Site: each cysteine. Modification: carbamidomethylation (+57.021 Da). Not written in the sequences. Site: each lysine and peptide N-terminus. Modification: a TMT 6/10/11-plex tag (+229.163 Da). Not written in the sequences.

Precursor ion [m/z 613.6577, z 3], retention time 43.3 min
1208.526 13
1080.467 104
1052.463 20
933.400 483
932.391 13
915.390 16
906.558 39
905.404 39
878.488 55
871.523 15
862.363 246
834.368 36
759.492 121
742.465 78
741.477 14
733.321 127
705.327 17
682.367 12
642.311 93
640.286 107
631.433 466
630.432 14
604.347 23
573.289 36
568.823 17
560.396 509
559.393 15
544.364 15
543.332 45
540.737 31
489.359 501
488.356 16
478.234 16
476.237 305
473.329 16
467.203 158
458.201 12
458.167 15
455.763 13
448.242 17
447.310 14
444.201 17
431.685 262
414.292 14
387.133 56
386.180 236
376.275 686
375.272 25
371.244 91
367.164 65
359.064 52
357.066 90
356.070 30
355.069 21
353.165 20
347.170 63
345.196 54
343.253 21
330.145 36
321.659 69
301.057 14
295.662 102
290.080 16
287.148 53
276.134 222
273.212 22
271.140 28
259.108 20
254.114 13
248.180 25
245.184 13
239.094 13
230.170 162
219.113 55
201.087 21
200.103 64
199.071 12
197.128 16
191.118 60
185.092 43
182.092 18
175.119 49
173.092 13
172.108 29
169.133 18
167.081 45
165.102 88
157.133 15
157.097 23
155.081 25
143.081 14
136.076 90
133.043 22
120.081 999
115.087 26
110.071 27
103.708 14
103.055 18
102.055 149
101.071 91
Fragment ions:
mz,ion
376.275,y1
489.359,y2
245.184,y2++
560.396,y3
631.433,y4
759.492,y5
906.558,y6
682.367,y10++
345.196,b1
476.237,b2
573.289,b3
733.321,b4
862.363,b5
933.400,b6
1080.467,b7
1208.526,b8
742.465,y5-NH3
915.390,b6-H2O
448.242,a2
705.327,a4
834.368,a5
905.404,a6
115.087,internal AA-CO
143.081,internal AA
172.108,internal QA-CO
173.092,internal EA-CO
191.118,internal AF-CO
200.103,internal QA
201.087,internal EA
219.113,internal AF
271.140,internal QAA
276.134,internal FQ
290.080,internal CE
347.170,internal AFQ
387.133,internal PCE
458.167,internal PCEA
101.071,imm Q
102.055,imm E
120.081,imm F
133.043,imm C(cam)
230.170,whole tag
Potential peptides:
#1 DMPCEAFQAALK (prob. 99%)
Formula: C75[13C]8H133N17[15N]2O23S2
Monoisotopic mass: 1837.9472 Da
Precursor mass error: +2.2 ppm
Bonds covered: 11 of 11
Measured neutral mass: 1837.951 Da

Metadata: The specimen is from Oceanidesulfovibrio marinus. Recorded for this sample: run type: fraction series; strain: CS1; material: cells. Digestion of the proteins employed trypsin. Fragment spectra were generated by HCD and measured on Q Exactive Plus.